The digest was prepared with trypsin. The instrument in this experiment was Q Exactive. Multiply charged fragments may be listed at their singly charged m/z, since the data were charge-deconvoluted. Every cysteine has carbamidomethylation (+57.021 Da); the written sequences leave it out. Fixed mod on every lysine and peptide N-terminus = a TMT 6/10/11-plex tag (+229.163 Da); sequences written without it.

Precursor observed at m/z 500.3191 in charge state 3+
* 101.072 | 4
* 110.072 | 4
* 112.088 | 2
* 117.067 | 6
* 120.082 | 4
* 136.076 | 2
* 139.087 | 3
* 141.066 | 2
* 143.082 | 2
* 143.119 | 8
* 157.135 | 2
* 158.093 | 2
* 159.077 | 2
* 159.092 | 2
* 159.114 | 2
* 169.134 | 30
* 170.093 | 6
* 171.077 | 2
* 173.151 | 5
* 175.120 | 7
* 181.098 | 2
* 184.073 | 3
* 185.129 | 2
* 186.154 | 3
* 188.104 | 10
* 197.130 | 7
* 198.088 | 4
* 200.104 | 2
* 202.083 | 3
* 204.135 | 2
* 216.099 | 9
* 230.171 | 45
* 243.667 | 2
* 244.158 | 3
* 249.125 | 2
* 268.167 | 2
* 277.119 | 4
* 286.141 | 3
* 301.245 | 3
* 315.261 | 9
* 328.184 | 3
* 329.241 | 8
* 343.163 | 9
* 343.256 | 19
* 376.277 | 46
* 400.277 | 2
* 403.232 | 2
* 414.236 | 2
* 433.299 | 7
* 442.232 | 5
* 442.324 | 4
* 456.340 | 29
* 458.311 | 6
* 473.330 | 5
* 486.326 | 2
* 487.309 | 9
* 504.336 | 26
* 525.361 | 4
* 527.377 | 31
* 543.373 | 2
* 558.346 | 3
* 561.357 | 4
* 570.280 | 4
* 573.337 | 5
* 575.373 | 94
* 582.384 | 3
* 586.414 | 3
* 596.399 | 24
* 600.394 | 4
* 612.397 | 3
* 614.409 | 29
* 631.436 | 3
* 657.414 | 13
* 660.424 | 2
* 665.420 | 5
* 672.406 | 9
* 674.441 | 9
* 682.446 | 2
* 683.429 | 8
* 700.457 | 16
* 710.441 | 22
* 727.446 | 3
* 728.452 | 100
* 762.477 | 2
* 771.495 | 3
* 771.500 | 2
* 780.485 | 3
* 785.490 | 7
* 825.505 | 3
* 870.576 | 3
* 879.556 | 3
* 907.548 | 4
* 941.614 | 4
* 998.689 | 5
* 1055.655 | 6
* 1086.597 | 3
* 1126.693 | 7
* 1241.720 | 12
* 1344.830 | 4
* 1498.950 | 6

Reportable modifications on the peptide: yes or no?
Negative.

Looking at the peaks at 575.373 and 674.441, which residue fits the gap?
The observed gap, 99.068, agrees with the residue mass of valine (V), 99.068.

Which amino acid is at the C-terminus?
Lysine, symbol K.

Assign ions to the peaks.
376.277 y1 +K, 504.336 y2 +Q, 575.373 y3 +A, 674.441 y4 +V, 771.495 y5 +P, 343.256 b1 +I, 456.340 b2 +L, 527.377 b3 +A, 614.409 b4 +S, 728.452 b5 +N, 825.505 b6 +P, 486.326 y2-H2O, 487.309 y2-NH3, 244.158 y2-NH3++, 558.346 y3-NH3, 657.414 y4-NH3, 596.399 b4-H2O, 710.441 b5-H2O, 907.548 b7-NH3, 315.261 a1, 586.414 a4, 700.457 a5, 141.066 internal-AS-H2O, 157.135 internal-LA-CO, 159.077 internal-AS, 169.134 internal-PV-CO, 184.073 internal-SN-H2O, 185.129 internal-LA, 197.130 internal-PV, 200.104 internal-AQ, 202.083 internal-SN, 268.167 internal-PVA, 101.072 immonium Q, 230.171 tag ion

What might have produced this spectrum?
ILASNPVAQK (prob. 0.99)

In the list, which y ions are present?
y1, y2, y3, y4 and y5.

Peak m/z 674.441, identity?
The peak at m/z 674.441 comes from y4, that is, the last 4 residues (VAQK), charge 1+.

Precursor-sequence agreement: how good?
Error +4.7 ppm vs. calculated m/z 500.3168.